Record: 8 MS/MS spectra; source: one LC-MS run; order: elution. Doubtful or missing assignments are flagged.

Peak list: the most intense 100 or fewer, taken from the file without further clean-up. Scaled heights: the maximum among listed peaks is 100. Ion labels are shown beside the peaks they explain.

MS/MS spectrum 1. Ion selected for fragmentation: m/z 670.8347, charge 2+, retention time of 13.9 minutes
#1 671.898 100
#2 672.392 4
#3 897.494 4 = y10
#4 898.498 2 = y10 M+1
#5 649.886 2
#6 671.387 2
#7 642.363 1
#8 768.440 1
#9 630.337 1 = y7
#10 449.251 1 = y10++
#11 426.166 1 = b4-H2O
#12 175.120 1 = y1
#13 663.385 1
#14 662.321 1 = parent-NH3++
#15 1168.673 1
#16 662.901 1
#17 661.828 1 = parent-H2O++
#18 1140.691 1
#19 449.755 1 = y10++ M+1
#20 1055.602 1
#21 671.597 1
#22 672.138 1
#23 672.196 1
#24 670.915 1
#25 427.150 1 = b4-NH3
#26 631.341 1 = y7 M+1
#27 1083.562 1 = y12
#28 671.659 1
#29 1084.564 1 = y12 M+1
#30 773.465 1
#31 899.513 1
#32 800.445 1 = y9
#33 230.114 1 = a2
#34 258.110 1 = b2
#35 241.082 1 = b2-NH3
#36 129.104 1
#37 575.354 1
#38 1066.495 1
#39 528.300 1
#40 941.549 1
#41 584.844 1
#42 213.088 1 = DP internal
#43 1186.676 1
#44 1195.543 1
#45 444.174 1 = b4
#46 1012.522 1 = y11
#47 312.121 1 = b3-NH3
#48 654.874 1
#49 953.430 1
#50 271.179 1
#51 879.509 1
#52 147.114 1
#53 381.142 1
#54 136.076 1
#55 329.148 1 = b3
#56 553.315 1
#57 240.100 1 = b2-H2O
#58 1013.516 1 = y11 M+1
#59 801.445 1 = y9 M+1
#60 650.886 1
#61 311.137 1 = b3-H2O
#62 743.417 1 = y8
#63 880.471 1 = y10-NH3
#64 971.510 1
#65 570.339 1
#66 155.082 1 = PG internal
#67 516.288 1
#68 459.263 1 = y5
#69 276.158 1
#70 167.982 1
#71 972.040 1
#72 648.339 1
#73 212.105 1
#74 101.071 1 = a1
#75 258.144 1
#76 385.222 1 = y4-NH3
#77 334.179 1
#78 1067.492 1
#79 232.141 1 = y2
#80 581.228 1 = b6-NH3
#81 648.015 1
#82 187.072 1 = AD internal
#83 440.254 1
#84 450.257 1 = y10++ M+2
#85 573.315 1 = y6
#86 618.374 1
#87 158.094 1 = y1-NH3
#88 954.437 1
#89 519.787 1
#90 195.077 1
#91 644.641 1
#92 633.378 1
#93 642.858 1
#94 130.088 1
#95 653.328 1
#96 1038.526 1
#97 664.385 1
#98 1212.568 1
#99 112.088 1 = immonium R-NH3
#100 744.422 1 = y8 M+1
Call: QEADPGLGNGGLGR (prob. 99%)
Elemental formula: C54H89N19O21
Bonds covered: 10 of 13
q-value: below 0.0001
Organism: Acididesulfobacillus acetoxydans
Precursor neutral mass: 1339.655 Da
Order taken from the database: Q1-E2, G10-L12

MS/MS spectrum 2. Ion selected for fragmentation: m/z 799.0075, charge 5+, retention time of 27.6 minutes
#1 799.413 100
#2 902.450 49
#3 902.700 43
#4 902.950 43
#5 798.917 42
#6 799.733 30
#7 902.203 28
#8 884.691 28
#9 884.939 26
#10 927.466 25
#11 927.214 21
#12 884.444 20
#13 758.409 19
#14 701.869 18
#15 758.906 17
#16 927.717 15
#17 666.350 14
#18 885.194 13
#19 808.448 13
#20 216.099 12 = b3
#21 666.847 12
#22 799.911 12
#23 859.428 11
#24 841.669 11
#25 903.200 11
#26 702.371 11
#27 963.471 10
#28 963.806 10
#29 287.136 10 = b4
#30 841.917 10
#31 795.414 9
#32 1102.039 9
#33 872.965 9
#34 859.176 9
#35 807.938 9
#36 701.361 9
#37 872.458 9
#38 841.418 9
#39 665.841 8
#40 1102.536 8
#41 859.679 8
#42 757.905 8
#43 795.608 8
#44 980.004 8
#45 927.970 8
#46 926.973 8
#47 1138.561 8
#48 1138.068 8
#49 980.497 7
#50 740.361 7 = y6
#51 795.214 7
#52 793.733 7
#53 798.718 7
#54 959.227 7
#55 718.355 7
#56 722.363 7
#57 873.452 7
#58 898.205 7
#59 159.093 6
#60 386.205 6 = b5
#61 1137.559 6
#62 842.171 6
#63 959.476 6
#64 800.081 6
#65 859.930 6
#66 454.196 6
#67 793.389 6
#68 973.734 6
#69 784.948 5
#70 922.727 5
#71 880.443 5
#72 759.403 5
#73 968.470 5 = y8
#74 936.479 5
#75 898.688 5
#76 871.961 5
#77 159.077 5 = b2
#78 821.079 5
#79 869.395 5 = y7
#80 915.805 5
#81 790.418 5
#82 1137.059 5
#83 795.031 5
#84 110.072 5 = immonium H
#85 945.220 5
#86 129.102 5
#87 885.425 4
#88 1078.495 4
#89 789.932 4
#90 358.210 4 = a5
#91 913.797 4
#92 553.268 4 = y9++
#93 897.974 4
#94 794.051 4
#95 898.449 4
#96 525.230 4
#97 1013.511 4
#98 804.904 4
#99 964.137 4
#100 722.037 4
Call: TGGAVATAFDQIDKAPEERERGITISTAHVEYETATR (prob. 60%)
Precursor neutral mass: 3990.001 Da

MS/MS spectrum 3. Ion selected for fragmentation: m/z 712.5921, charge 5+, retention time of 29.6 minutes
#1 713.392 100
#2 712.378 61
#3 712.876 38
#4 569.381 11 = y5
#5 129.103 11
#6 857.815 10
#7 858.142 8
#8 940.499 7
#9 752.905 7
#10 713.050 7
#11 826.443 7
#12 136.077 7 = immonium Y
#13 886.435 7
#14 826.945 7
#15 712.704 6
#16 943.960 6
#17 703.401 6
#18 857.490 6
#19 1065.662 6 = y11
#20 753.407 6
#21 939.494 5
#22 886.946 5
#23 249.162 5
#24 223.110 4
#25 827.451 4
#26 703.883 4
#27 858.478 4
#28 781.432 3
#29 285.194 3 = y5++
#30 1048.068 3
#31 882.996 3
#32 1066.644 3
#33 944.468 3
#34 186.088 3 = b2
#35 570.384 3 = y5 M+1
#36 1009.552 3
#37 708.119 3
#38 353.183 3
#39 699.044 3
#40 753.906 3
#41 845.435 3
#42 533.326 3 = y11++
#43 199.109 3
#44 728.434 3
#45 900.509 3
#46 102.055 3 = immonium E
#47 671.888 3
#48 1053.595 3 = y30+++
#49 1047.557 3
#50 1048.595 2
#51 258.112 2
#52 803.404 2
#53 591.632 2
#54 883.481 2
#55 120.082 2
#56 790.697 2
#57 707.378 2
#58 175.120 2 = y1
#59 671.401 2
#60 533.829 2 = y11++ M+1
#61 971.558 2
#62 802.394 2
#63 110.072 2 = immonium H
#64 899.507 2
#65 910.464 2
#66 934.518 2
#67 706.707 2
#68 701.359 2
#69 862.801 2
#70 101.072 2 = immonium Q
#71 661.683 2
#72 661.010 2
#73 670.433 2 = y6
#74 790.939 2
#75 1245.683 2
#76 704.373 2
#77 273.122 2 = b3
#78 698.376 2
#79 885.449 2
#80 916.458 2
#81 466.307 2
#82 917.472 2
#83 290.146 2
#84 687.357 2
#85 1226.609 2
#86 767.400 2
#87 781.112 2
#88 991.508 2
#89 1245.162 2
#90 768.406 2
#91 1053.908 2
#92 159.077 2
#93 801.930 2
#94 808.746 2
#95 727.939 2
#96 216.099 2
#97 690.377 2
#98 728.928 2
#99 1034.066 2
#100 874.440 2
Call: ANSQPEASVLQMDKKTYAIAPHIPAGVATPAILR (prob. 90%)
Elemental formula: C158H260N44O47S
Bonds covered: 7 of 33
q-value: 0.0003
Organism: Acididesulfobacillus acetoxydans
Precursor neutral mass: 3557.924 Da
Order taken from the database: A1-N2, P5-I23, P24-A28, P30-L33

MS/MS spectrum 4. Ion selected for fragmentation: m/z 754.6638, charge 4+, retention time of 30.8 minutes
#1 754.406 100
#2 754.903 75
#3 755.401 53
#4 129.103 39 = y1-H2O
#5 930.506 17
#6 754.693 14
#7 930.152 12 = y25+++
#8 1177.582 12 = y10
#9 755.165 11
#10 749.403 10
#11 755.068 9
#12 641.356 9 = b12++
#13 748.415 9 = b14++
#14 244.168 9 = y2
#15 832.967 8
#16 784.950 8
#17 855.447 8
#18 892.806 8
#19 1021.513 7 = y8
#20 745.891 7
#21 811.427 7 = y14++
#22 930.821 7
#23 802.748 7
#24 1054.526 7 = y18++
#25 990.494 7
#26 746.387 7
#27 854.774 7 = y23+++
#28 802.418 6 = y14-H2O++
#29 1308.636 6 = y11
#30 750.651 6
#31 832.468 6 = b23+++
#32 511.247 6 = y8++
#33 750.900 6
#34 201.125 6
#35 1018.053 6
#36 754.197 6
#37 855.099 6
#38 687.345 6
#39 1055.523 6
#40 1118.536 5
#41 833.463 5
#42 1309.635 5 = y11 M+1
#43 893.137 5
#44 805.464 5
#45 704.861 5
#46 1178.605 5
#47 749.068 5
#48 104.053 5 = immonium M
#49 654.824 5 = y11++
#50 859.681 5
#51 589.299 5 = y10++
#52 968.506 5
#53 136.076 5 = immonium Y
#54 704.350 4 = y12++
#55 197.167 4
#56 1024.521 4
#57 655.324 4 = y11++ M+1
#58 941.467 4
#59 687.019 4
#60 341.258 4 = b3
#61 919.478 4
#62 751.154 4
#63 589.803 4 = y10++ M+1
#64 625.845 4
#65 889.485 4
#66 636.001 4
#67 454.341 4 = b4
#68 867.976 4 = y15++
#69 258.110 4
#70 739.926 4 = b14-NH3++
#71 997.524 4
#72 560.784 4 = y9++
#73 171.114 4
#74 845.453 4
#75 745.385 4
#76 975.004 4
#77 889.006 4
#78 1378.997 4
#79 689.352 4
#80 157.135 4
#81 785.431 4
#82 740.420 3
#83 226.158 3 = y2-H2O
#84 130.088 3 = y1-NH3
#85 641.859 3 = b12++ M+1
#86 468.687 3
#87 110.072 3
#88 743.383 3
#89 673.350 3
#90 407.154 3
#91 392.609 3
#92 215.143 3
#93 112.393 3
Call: KVIISAPAKEEDITIVMGVNEEKYNPK (prob. 99%)
Elemental formula: C134H223N33O43S
Bonds covered: 14 of 26
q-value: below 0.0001
Organism: Acididesulfobacillus acetoxydans
Precursor neutral mass: 3014.626 Da
Order taken from the database: K1-V2, S5-K9, E10-D12, N20-K23, Y24-N25, P26-K27

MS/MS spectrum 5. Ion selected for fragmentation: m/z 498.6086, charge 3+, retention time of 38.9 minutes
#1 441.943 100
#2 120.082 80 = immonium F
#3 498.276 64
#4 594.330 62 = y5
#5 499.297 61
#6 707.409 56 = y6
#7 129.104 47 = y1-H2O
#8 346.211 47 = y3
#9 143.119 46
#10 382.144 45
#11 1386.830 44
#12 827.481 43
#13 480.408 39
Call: AGGPDYLLLFTQAK (prob. 60%)
Precursor neutral mass: 1492.804 Da

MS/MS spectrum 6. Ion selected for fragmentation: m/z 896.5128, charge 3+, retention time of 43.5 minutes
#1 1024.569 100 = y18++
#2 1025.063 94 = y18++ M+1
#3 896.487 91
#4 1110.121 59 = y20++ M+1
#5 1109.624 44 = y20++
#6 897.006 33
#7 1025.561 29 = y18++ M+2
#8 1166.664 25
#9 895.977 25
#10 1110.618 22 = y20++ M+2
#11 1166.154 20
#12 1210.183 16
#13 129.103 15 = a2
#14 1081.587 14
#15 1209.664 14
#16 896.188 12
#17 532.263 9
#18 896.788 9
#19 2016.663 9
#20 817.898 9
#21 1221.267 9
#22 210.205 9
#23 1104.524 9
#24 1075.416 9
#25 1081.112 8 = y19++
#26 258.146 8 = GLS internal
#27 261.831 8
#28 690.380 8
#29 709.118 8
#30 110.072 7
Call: VGLSLGLPEEVVWRQPFPGPGLAIR (prob. 60%)
Precursor neutral mass: 2686.517 Da

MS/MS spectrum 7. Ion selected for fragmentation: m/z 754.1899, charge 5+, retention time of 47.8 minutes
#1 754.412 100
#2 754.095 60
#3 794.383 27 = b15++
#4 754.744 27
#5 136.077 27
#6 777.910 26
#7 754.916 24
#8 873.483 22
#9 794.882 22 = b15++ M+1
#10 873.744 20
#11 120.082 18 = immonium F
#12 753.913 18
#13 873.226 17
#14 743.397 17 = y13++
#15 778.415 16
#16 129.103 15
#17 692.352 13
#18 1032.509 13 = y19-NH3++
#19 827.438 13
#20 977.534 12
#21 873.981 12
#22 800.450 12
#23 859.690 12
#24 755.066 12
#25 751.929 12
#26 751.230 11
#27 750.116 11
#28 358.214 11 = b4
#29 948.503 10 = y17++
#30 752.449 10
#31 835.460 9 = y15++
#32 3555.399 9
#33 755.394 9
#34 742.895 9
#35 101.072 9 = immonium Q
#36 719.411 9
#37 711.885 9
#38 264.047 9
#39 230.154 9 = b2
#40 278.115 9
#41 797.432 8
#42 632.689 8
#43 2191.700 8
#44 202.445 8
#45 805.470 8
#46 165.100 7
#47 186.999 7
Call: TKAGLFDVSHMGEVDVQGPEALAFVNHLITNDVSR (prob. 60%)
Precursor neutral mass: 3765.913 Da

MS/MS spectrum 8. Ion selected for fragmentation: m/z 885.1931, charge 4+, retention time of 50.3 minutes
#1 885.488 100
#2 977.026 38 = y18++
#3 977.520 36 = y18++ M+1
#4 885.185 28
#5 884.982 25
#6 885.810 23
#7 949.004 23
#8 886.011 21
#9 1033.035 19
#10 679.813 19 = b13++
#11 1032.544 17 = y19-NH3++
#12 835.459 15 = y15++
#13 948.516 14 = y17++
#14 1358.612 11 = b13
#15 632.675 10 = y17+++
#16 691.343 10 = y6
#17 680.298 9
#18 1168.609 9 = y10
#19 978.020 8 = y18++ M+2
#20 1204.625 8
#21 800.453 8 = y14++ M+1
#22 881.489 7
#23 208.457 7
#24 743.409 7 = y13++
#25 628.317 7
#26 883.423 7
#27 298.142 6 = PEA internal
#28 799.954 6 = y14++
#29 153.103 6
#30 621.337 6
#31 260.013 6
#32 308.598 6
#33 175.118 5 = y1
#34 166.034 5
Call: AGLFDVSHMGEVDVQGPEALAFVNHLITNDVSR (prob. 90%)
Elemental formula: C155H241N43O50S
Bonds covered: 9 of 32
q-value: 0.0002
Organism: Acididesulfobacillus acetoxydans
Precursor neutral mass: 3536.743 Da
Order taken from the database: A1-D13, V14-Q15, P17-E18, A21-V23, N24-I27, T28-S32

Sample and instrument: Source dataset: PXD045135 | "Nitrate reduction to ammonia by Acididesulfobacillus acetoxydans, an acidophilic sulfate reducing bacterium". The material is from Acididesulfobacillus acetoxydans. Sample conditions: strain: DSM 29876; material: cells; medium: anoxic basal medium with glycerol and yeast extract; time: mid-exponential phase; treatment: nitrate as electron acceptor (20 mM nitrate). Protein cleavage by trypsin. These are HCD spectra acquired on Orbitrap Exploris 480.